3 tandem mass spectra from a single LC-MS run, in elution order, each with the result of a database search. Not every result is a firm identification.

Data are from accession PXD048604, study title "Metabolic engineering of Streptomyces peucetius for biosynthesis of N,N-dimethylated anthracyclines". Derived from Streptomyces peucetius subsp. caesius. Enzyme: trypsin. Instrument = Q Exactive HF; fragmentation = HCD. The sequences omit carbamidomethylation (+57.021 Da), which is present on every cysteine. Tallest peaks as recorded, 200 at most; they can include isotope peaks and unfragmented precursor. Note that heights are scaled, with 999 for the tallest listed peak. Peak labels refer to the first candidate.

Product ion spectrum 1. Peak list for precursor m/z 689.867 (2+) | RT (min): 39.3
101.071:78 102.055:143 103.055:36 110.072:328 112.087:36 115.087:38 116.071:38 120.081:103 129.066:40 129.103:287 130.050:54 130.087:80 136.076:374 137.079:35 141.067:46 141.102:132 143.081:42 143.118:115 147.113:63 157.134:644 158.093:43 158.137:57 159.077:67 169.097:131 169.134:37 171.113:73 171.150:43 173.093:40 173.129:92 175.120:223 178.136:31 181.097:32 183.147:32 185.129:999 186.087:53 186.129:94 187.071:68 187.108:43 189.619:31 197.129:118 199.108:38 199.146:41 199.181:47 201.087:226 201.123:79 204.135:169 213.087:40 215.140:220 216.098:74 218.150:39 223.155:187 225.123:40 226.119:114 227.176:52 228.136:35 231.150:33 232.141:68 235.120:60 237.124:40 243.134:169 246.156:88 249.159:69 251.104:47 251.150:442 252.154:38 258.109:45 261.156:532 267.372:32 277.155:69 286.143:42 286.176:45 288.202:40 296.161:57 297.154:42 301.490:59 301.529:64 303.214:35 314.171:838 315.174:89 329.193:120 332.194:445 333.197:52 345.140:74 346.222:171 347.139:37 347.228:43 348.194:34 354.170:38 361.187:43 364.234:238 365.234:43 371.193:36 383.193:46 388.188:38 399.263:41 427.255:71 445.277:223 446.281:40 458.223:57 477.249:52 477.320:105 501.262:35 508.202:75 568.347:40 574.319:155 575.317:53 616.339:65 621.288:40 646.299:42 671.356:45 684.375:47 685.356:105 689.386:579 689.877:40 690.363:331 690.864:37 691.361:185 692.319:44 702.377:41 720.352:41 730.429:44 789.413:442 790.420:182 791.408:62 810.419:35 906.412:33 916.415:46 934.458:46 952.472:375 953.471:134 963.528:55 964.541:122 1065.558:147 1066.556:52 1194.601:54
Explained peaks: none
Proposed sequence: no confident match

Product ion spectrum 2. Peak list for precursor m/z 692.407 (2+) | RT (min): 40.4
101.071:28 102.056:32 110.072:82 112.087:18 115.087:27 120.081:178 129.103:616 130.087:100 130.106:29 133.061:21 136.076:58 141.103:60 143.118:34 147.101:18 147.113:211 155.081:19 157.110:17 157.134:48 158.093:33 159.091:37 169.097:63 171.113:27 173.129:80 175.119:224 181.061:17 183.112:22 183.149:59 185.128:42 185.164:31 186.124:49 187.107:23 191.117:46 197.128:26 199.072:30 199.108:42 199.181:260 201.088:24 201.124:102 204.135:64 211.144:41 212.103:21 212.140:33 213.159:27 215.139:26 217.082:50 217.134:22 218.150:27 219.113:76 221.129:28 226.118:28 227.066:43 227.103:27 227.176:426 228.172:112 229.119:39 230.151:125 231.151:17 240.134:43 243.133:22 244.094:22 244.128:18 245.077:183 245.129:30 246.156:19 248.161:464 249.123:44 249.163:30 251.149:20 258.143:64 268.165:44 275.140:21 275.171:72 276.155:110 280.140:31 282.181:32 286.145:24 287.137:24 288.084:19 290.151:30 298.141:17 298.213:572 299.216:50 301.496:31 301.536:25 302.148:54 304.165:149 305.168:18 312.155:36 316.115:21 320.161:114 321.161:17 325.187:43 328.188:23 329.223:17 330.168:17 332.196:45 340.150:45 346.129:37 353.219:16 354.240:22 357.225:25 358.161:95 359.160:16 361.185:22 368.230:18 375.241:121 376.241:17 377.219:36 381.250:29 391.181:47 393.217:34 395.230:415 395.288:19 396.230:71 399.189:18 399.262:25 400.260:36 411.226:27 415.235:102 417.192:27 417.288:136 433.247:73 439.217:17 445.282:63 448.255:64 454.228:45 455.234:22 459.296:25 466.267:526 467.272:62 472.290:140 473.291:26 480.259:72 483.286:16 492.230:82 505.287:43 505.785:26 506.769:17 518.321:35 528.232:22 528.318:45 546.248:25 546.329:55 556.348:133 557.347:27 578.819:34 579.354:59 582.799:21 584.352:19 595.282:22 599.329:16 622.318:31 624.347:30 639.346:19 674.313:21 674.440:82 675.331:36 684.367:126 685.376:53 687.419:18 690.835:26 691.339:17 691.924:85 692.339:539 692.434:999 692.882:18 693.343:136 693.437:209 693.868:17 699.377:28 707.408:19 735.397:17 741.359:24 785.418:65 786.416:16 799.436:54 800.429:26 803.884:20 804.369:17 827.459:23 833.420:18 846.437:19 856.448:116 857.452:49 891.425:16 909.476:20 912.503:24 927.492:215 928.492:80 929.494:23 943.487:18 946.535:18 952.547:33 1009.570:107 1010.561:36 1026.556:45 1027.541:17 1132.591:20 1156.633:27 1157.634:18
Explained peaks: none
Proposed sequence: unknown

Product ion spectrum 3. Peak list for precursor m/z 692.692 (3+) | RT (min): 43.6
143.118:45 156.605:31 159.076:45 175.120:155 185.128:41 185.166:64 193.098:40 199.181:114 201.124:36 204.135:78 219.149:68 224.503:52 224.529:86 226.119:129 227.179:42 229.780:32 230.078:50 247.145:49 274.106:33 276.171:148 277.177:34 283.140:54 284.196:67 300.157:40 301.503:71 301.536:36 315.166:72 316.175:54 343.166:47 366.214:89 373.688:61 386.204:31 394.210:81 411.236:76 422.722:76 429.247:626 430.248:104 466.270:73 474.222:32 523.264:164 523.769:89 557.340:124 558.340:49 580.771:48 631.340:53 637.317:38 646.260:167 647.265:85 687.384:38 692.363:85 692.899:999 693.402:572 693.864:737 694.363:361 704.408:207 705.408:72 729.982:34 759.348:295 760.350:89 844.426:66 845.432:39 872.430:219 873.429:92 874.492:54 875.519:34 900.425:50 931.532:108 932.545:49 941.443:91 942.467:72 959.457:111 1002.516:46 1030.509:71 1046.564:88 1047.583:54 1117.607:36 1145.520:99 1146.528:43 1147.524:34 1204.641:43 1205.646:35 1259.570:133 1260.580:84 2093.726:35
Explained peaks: y2 +GK 204.135 | y4 +PQ 429.247 | y5 +K 557.340 | y6 +F 704.408 | y9 +GGI 931.532 | y9++ 466.270 | y10 +N(+0.98) 1046.564 | y11 +A 1117.607 | y12 +S 1204.641 | b4 474.222 | b6 +GD 646.260 | b7 +L 759.348 | b8 +L 872.430 | b9 +S 959.457 | b10 +A 1030.509 | b11 +N(+0.98) 1145.520 | b13 +GG 1259.570 | y3-NH3 315.166 | y4-H2O 411.236 | y6-NH3 687.384 | b9-H2O 941.443 | internal SA 159.076 | internal LS 201.124 | internal PQ 226.119 | internal N(+0.98)GG 230.078 | internal SAN(+0.98) 274.106 | internal FK 276.171 | internal PQG 283.140 | internal FK 13C 277.177 | y4 13C 430.248 | y5 13C 558.340 | b6 13C 647.265 | y6 13C 705.408 | b7 13C 760.350 | b8 13C 873.429 | b11 13C 1146.528 | b11 13C2 1147.524 | y12 13C 1205.646 | b13 13C 1260.580
Proposed sequence: GMERGDLLSAN(+0.98)GGIFKPQGK
Confidence in the match: almost certain, 99%